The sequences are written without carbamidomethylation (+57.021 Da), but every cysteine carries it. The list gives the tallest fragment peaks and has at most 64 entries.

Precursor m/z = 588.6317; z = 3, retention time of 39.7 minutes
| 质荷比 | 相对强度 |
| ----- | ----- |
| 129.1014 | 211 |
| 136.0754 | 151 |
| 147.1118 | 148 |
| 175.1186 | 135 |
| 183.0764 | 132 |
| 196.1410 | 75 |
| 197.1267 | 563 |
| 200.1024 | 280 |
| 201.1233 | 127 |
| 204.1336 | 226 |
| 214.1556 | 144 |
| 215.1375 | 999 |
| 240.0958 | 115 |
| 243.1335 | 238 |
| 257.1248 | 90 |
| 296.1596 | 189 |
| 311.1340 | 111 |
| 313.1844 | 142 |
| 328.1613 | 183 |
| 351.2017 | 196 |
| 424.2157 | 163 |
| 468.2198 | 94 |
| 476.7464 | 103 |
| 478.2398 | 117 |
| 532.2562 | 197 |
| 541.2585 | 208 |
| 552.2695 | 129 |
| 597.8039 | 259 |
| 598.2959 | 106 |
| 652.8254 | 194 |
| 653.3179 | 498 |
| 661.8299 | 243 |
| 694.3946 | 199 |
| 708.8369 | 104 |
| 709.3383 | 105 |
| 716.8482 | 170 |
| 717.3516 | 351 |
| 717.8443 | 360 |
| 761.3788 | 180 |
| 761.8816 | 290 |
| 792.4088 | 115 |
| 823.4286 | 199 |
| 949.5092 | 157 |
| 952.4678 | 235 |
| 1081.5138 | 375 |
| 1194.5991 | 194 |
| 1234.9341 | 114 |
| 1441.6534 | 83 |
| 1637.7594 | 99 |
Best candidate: ELAQQIEEETNKFGK - high
Modifications: none
Calculated mass: 1762.8737 Da
Error: -0.3 ppm
Share of listed intensity explained: 70%
Cleavages seen: 10 of 14
Source protein: Probable ATP-dependent RNA helicase DDX23 (ddx-23, Q95QN2)
Residues: 389-403
Precursor neutral mass: 1762.873 Da
Fragment assignments:
147.1118 y1 +K
204.1336 y2 +G
351.2017 y3 +F
694.3946 y6 +TNK
823.4286 y7 +E
952.4678 y8 +E
1081.5138 y9 +E
541.2585 y9++
1194.5991 y10 +I
597.8039 y10++
661.8299 y11++ +Q
761.3788 y13++ +AQ
243.1335 b2 +EL
129.1014 y1-H2O
468.2198 y8-NH3++
532.2562 y9-H2O++
652.8254 y11-H2O++
653.3179 y11-NH3++
716.8482 y12-H2O++
717.3516 y12-NH3++
296.1596 b3-H2O
424.2157 b4-H2O
552.2695 b5-H2O
215.1375 a2
200.1024 AQ internal
257.1248 QQ internal
313.1844 LAQ internal
328.1613 AQQ internal
761.8816 y13++ 13C

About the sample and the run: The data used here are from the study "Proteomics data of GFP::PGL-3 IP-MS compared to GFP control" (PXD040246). The analysed material came from Caenorhabditis elegans. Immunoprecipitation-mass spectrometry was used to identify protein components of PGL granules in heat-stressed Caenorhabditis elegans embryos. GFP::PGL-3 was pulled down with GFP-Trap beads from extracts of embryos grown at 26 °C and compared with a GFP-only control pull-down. Sample conditions: material: embryos; treatment: heat stress (26 °C); extract: GFP-Trap immunoprecipitation. Cleaved with trypsin. Spectra were acquired by HCD fragmentation; the instrument was Orbitrap Exploris 480.